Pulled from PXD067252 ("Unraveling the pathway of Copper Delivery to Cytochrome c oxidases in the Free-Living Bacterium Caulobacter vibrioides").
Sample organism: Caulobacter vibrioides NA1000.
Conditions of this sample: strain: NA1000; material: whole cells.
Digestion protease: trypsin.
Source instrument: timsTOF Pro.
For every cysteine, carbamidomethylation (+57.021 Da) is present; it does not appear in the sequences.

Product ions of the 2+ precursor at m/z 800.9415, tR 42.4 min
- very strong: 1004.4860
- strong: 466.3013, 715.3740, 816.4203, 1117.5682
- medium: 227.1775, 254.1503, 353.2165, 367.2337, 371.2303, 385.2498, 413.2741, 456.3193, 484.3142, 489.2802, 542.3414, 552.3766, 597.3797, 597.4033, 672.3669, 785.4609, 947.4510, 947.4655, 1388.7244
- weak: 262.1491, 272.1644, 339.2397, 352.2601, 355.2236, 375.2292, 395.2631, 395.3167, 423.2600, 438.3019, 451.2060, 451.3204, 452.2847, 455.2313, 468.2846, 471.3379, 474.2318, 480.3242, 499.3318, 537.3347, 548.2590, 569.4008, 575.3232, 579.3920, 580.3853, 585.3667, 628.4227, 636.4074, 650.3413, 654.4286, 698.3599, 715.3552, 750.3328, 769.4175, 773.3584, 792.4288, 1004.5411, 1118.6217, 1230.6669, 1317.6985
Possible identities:
* VLASLLGMTPENLSR 99%
Elemental formula: C69H121N19O22S; Precursor mass error: +1.9 ppm; Explained intensity: 70%; Backbone bonds with an ion: 10 of 14; Species: Caulobacter vibrioides
Fragment matches: y9+ 1004.4860; y7+ 816.4203; y6+ 715.3740; y10+ 1117.5682; b5-H2O+ 466.3013; y8+ 947.4655; b4-H2O+ 353.2165; a5+ 456.3193; b4+ 371.2303; b8+ 785.4609; y13+ 1388.7244; b5+ 484.3142; b6+ 597.4033; y4+ 489.2802; int. LL 227.1775; y2+ 262.1491; a6+ 569.4008; b6-H2O+ 579.3920; b7+ 654.4286; y8++ 474.2318; y12+ 1317.6985; y12-H2O++ 650.3413; y11+ 1230.6669; prec-NH3++ 792.4288; b7-H2O+ 636.4074